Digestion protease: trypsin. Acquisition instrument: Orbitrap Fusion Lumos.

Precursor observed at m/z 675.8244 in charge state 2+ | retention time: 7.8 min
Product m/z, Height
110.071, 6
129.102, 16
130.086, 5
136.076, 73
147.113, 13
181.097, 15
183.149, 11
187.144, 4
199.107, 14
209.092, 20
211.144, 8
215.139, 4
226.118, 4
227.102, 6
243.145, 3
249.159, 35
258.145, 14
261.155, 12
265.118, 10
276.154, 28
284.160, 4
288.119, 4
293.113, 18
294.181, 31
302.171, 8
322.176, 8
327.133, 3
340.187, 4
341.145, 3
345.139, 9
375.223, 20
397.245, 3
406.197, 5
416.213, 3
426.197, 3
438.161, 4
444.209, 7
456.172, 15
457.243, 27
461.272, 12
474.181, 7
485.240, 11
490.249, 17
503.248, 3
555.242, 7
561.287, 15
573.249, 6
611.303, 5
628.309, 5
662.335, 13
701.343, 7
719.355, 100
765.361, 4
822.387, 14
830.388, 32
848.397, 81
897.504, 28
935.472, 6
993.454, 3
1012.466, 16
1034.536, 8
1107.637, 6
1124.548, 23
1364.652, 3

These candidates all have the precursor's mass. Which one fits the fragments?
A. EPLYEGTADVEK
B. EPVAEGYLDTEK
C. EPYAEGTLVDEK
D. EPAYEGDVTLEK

A fits best. How many b and y ions match? 13 for A, 5 for B, 6 for C and 5 for D.

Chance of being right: 99%
Labelled peaks:
m/z 129.102: y1-18
m/z 130.086: y1-17
m/z 136.076: imm(Y)
m/z 147.113: y1
m/z 183.149: internal PL-28
m/z 199.107: a2
m/z 209.092: b2-18
m/z 211.144: internal PL
m/z 227.102: b2
m/z 258.145: y2-18
m/z 265.118: internal YE-28
m/z 276.154: y2
m/z 288.119: internal EGT
m/z 293.113: internal YE
m/z 322.176: b3-18
m/z 340.187: b3
m/z 345.139: internal GTAD
m/z 375.223: y3
m/z 406.197: internal LYE
m/z 485.240: b4-18
m/z 490.249: y4
m/z 503.248: b4
m/z 561.287: y5
m/z 611.303: y11^2+
m/z 662.335: y6
m/z 701.343: y7-18
m/z 719.355: y7
m/z 830.388: y8-18
m/z 848.397: y8
m/z 993.454: y9-18
m/z 1124.548: y10